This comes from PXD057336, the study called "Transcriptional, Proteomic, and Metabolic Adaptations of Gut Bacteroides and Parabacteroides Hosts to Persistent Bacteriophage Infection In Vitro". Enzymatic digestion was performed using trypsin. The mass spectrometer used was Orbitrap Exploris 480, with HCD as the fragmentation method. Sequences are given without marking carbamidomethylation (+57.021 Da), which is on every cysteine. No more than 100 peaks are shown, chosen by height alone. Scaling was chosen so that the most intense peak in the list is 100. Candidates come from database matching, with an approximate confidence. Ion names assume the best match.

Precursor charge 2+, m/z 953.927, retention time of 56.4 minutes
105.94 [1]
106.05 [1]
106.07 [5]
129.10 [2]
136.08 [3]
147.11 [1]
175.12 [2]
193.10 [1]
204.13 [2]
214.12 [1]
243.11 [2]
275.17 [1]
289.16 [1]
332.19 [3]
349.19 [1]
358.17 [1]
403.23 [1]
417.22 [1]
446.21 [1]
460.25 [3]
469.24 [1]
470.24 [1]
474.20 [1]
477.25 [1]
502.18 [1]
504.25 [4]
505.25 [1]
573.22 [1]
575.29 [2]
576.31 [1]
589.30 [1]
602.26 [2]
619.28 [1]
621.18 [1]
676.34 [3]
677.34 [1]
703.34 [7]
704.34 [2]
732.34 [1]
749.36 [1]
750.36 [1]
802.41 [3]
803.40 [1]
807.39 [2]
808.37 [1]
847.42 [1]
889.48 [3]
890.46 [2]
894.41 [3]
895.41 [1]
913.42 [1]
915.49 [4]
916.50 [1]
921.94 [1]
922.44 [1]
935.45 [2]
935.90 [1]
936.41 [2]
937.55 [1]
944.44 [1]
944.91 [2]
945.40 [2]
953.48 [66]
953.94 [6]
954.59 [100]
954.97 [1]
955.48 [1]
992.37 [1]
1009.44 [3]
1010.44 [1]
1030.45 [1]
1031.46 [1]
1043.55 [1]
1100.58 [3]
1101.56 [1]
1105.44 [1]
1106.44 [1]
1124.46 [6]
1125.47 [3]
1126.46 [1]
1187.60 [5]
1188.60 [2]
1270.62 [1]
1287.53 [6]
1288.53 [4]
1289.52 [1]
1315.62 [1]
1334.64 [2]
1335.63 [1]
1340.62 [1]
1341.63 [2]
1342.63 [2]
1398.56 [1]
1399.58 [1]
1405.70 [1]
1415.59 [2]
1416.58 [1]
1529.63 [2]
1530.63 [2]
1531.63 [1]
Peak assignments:
147.11 → y1
204.13 → y2
275.17 → y3
332.19 → y4
403.23 → y5
460.25 → y6
589.30 → y7
703.34 → y8
802.41 → y9
915.49 → y10
1043.55 → y11
1100.58 → y12
1187.60 → y13
1334.64 → y14
1405.70 → y15
502.18 → b5
573.22 → b6
992.37 → b10
1105.44 → b11
129.10 → y1-H2O
944.91 → p-H2O²⁺
945.40 → p-NH3²⁺
704.34 → y8 M+1
803.40 → y9 M+1
1106.44 → b11 M+1
1188.60 → y13 M+1
Interpretation: VDGDDAM[+15.9949]SGQLVNEGAGAGK
Match confidence: 99%
Other candidates: none close
PTMs: oxidation on M7 | Molecular formula: C75H123N23O33S | Calculated monoisotopic mass: 1905.8374 Da | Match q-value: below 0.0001 | Measured neutral mass: 1905.839 Da